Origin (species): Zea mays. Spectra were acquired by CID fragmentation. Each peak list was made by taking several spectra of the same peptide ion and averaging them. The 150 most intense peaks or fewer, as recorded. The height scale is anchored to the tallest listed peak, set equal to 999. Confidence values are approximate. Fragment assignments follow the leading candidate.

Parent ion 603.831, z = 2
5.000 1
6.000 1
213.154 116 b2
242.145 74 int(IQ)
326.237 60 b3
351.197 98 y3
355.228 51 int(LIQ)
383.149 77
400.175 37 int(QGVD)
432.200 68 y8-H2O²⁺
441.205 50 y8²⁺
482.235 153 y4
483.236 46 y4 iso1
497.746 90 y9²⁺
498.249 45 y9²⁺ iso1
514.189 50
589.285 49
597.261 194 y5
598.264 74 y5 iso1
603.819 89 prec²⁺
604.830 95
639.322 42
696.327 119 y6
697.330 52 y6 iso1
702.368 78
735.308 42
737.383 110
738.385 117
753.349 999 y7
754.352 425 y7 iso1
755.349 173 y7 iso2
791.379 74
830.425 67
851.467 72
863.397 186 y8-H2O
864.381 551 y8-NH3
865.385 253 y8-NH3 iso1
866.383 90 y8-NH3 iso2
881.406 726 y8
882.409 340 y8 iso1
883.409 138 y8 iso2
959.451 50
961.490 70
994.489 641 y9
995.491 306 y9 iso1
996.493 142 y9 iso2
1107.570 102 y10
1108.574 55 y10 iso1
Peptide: VLIQGVDMFGK (confident, 99%)
Monoisotopic mass: 1205.6478 Da
Intensity explained: 87%
Bond coverage: 8 of 10